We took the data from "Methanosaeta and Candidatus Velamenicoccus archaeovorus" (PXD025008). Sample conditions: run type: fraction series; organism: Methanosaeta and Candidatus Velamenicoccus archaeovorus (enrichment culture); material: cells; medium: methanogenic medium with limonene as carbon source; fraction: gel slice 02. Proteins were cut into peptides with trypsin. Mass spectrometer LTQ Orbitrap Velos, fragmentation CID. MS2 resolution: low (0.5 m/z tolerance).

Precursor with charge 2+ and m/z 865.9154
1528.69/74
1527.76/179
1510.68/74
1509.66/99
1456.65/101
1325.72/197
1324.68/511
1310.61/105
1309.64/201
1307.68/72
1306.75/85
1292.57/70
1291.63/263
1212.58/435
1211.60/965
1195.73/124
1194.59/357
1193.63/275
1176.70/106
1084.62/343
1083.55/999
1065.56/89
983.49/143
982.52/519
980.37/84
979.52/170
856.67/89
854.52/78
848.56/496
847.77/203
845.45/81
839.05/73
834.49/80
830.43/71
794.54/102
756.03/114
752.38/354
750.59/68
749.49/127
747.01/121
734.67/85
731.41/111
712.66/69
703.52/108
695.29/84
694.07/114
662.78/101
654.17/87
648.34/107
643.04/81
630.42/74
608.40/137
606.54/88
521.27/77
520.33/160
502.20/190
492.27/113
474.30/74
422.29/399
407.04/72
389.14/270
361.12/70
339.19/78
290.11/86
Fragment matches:
422.29,y(4)
608.40,y(6)
752.38,y(8)
982.52,y(10)
1083.55,y(11)
1211.60,y(12)
606.54,y(12)^2
1324.68,y(13)
662.78,y(13)^2
712.66,y(14)^2
756.03,y(15)^2
520.33,b(5)
648.34,b(6)
749.49,b(7)
979.52,b(9)
1309.64,b(13)
1456.65,b(14)
1527.76,b(15)
1065.56,y(11)-H2O
1194.59,y(12)-NH3
1306.75,y(13)-H2O
703.52,y(14)-H2O^2
747.01,y(15)-H2O^2
290.11,b(3)-H2O
389.14,b(4)-H2O
502.20,b(5)-H2O
630.42,b(6)-H2O
731.41,b(7)-H2O
1291.63,b(13)-H2O
1509.66,b(15)-H2O
1193.63,y(12)-H2O or b(12)-NH3
750.59,b(7) M+1
980.37,b(9) M+1
983.49,y(10) M+1
1084.62,y(11) M+1
1195.73,y(12)-NH3 M+1
1212.58,y(12) M+1
1310.61,b(13) M+1
1325.72,y(13) M+1
1528.69,b(15) M+1
Peptide: GYSVIQTDDGSSVFAGK (confidence 99%)
Modifications: none; Elemental formula: C75H115N19O28; Calculated monoisotopic mass: 1729.8159 Da; Precursor error: +0.2 ppm; Share of listed intensity explained: 78%; Residues the ladder does not order: G1-Y2, G10-S11, S12-V13, G16-K17